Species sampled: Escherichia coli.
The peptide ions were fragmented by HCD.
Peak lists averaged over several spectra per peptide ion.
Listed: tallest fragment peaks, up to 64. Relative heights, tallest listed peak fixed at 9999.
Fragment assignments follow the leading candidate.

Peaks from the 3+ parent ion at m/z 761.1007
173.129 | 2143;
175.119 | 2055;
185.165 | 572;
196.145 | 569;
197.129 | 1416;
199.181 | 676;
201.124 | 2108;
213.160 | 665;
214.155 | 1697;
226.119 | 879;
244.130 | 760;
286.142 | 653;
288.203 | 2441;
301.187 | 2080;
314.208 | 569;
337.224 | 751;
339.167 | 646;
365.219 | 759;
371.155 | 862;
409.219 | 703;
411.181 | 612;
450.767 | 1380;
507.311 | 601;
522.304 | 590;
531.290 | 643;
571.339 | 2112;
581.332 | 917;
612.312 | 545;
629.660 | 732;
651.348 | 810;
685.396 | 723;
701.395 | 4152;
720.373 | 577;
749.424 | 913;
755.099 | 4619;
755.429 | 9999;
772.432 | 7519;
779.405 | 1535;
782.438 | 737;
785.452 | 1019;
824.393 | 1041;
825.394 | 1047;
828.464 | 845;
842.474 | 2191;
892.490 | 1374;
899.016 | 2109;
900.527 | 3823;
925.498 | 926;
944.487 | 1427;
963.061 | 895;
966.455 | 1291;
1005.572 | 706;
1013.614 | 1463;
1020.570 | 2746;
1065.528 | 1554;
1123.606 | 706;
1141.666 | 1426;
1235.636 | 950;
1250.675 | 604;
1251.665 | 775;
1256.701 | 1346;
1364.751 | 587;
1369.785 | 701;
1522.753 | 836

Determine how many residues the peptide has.
It has 21 residues.

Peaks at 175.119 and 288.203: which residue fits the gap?
Spacing 113.084 -> leucine or isoleucine (L/I), residue mass 113.084.

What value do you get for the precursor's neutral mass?
2280.280 Da, obtained as 3 × (m/z − 1.00728).

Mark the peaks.
y1 +R 175.119
y2 +I 288.203
y4 +NE 531.290
y6 +GL 701.395
y7 +A 772.432
y8 +K 900.527
y8++ 450.767
y9 +L 1013.614
y9++ 507.311
y11 +GA 1141.666
y11++ 571.339
y12 +D 1256.701
y13 +L 1369.785
y13++ 685.396
y15++ +SL 785.452
y16++ +N 842.474
y17++ +L 899.016
y18++ +K 963.061
y19++ +D 1020.570
b14++ 755.429
b3-H2O 339.167
b5-NH3 581.332
b10-NH3 1123.606
b12-H2O 1250.675
b12-NH3 1251.665
b13-NH3 1364.751
b15-NH3++ 782.438
a2 214.155
precursor-H2O+++ 755.099
int(SL-CO) 173.129
int(SL) 201.124
int(DK) 244.130
int(LDG) 286.142
int(SLL) 314.208

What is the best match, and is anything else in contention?
#1 QLDKLNSLLDGALKAGLNEIR, probability 0.99

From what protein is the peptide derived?
Uncharacterized protein YggE (yggE, P0ADS6), residues 121 to 141.